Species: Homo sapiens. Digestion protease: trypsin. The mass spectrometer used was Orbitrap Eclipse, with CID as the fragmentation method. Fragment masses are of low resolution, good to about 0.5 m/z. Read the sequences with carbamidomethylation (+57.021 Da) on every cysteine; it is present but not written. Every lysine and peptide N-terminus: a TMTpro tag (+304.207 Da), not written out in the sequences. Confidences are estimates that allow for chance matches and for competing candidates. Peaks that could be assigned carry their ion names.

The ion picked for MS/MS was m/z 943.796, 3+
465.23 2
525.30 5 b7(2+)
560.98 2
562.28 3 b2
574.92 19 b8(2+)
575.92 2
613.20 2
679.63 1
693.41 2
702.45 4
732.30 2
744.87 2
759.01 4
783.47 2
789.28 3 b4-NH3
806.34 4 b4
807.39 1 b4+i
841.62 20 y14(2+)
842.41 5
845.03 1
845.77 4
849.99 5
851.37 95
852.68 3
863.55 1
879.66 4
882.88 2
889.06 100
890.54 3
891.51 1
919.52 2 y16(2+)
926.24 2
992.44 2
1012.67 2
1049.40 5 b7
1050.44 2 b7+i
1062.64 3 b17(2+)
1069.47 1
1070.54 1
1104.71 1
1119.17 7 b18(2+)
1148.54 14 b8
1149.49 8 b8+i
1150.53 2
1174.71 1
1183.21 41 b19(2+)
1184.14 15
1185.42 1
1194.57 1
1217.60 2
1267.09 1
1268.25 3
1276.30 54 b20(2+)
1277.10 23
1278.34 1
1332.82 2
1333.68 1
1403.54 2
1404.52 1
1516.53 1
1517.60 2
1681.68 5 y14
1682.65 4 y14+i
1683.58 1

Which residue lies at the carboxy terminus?
The residue is phenylalanine (F).

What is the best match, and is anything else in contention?
EQPFGEGVPLDGDDPEHIQWIF
Reliability: firm, 99%
Also possible: none close

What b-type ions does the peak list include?
b2, b4, b7, b8, b17, b18, b19 and b20.